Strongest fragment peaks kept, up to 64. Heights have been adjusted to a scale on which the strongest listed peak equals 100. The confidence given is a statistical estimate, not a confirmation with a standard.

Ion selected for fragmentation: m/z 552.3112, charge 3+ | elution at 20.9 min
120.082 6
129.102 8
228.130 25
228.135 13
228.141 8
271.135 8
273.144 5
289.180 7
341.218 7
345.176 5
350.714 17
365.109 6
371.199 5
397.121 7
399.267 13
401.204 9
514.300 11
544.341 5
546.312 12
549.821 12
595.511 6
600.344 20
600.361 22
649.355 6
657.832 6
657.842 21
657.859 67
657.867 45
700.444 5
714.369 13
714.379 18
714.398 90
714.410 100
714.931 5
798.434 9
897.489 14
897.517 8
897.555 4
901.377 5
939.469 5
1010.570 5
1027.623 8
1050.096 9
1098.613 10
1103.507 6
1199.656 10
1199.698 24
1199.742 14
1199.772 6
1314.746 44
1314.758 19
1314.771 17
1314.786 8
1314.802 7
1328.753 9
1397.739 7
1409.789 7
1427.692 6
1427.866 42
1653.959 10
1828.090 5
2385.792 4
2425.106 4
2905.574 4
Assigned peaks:
700.444 → y6
350.714 → y6^2
1027.623 → y9 +IVD
514.300 → y9^2
1098.613 → y10 +A
549.821 → y10^2
1199.698 → y11 +T
600.344 → y11^2
1314.746 → y12 +D
657.859 → y12^2
714.398 → y13^2 +L
228.135 → b3 +GGI
341.218 → b4 +L
798.434 → y7-NH3
897.489 → y8-NH3
1010.570 → y9-NH3
649.355 → y12-NH3^2
1409.789 → y13-H2O
546.312 → parent-H2O^3
371.199 → internal-VDR
401.204 → internal-LDTA
Hits:
1. GGILDTAIVDRGRNVV, probability 90%
Precursor mass error: -2.7 ppm; Matched intensity: 42%; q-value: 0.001; Protein's organism: Homo sapiens; Neutral mass: 1653.912 Da; Order not shown by the fragments: G1-I3, I8-D10, R11-V16

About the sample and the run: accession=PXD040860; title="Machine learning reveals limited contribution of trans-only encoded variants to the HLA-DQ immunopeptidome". Origin (species): Homo sapiens. Conditions of this sample: run type: fraction series; strain: IHW09060; material: HLA-homozygous B lymphoblastoid cells; medium: RPMI with 15% fetal bovine serum and sodium pyruvate; extract: HLA-DQ-bound peptides (SPVL3 antibody affinity eluate); fraction: RP-HPLC fraction 22. Take into account that no protease digestion was applied to these peptides. Spectra from TripleTOF 5600.